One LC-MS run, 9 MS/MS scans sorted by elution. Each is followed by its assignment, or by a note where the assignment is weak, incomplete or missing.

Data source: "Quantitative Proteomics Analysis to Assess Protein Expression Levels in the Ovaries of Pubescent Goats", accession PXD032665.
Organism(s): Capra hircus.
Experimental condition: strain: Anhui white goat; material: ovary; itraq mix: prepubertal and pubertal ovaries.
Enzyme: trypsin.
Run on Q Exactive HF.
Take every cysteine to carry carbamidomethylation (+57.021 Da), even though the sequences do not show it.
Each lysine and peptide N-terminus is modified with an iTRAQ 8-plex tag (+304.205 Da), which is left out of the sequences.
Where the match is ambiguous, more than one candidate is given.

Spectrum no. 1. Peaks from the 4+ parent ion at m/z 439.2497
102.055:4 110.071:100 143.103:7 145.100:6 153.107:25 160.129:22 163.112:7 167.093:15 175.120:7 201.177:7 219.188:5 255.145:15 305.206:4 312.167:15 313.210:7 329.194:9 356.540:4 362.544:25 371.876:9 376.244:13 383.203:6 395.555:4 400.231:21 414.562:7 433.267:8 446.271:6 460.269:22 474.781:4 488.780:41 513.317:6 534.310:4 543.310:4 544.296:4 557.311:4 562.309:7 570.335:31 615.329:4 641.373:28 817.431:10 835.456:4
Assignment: AASSRAQVLDLYR
P(correct): 30%
Neutral mass: 1752.970 Da
Marked peaks: 175.120 y(1); 376.244 b(1); 488.780 b(7)++; 534.310 b(3)

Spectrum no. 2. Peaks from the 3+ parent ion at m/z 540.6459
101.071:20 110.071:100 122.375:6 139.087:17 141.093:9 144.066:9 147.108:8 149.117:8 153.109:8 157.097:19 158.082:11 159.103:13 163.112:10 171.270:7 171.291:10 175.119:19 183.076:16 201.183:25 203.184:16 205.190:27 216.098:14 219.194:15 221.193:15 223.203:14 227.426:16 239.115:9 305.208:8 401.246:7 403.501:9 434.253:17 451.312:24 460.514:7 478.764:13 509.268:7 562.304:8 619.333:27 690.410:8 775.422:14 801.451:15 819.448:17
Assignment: EQGVTHNVK
P(correct): 85%
Molecular formula: C56[13C]14H118N20[15N]2O21
Theoretical neutral mass: 1618.9252 Da
Bond coverage: 4 of 8
Neutral mass: 1618.916 Da
Residues the ladder does not order: Q2-G3, V4-T5, H6-V8
Marked peaks: 101.071 imm Q; 110.071 imm H; 401.246 y(4)++; 434.253 b(1); 451.312 y(1); 619.333 b(3); 819.448 b(5)

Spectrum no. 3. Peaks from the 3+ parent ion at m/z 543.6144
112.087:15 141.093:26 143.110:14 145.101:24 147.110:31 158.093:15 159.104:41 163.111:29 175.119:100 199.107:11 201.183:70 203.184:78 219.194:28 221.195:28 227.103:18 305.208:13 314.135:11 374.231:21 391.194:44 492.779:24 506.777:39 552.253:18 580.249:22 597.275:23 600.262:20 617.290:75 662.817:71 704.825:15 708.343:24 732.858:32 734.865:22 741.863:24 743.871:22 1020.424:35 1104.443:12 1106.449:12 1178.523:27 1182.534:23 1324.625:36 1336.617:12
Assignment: REIDSWFSER
P(correct): 30%
Neutral mass: 1627.821 Da
Marked peaks: 112.087 imm R-NH3; 158.093 y(1)-NH3; 175.119 y(1); 391.194 y(3)

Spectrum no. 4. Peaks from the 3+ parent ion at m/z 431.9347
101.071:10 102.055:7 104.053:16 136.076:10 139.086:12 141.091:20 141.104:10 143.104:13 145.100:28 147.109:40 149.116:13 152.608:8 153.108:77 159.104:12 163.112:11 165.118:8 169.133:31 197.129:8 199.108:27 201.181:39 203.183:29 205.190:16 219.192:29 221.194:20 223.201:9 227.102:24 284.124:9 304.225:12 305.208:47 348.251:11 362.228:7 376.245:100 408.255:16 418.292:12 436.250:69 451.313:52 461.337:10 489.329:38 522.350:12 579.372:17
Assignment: ALPEGAK
P(correct): 85%
Molecular formula: C44[13C]14H100N14[15N]2O16
Theoretical neutral mass: 1292.7914 Da
Bond coverage: 5 of 6
Neutral mass: 1292.782 Da
Residues the ladder does not order: P3-E4
Marked peaks: 102.055 imm E; 284.124 internal-PEG; 305.208 intact tag; 348.251 a(1); 376.245 b(1); 451.313 y(1); 461.337 a(2); 489.329 b(2); 522.350 y(2); 579.372 y(3)

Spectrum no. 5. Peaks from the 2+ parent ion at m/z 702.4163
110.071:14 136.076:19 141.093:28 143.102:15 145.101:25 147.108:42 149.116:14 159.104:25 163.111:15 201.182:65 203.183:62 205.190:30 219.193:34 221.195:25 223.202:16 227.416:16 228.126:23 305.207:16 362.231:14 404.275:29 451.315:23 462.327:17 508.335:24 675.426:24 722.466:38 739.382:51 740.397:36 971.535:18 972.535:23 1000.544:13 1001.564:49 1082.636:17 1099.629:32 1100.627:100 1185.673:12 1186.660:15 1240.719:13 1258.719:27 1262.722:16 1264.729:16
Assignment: no peptide assigned
Neutral mass: 1402.818 Da

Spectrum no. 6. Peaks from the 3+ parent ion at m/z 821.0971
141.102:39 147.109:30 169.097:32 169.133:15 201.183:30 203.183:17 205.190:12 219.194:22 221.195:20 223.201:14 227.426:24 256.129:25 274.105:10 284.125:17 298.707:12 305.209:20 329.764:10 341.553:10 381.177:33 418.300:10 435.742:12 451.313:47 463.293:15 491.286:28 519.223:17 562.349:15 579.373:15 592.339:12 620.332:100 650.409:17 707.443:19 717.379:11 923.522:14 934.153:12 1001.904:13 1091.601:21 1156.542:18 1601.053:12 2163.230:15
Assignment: WEPPADSSPVPASEGAQK
P(correct): 99%
Molecular formula: C95[13C]14H169N27[15N]2O35
Theoretical neutral mass: 2460.2746 Da
Bond coverage: 9 of 17
Neutral mass: 2460.269 Da
Residues the ladder does not order: P4-V10, P11-A12, S13-E14
Marked peaks: 141.102 internal-PA-CO; 169.097 internal-PA; 256.129 internal-PAS; 305.209 intact tag; 381.177 internal-PPAD; 451.313 y(1); 463.293 a(1); 491.286 b(1); 562.349 y(2)-NH3; 579.373 y(2); 592.339 a(2); 620.332 b(2); 650.409 y(3); 707.443 y(4); 717.379 b(3); 923.522 y(6); 1091.601 y(8); 1156.542 b(8)-H2O

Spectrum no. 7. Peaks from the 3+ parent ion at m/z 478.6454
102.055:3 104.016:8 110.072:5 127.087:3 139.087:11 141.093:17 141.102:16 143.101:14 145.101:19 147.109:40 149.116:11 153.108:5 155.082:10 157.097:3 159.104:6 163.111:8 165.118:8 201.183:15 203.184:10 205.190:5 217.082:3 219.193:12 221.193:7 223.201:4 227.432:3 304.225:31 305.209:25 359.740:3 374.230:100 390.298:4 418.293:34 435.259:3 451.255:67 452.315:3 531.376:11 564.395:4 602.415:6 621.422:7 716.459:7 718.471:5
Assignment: LIANPGLK
P(correct): 90%
Molecular formula: C52[13C]14H116N16[15N]2O16
Theoretical neutral mass: 1432.9227 Da
Bond coverage: 6 of 7
Neutral mass: 1432.914 Da
Residues the ladder does not order: L7-K8
Marked peaks: 305.209 intact tag; 359.740 y(4)++; 390.298 a(1); 418.293 b(1); 531.376 b(2); 564.395 y(2); 602.415 b(3); 621.422 y(3); 716.459 b(4); 718.471 y(4)

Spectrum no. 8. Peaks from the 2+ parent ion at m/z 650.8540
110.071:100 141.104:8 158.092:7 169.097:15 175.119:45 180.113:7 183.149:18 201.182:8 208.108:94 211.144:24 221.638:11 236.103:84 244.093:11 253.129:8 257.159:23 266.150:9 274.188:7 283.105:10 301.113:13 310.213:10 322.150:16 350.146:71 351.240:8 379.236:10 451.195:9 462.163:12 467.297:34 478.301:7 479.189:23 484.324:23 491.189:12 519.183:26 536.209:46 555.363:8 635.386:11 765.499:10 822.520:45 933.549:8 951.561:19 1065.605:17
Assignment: no confident match
Neutral mass: 1299.693 Da

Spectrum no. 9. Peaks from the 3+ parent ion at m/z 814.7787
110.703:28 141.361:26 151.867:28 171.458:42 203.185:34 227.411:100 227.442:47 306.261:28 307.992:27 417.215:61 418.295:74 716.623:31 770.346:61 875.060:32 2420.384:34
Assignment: unknown
Neutral mass: 2441.314 Da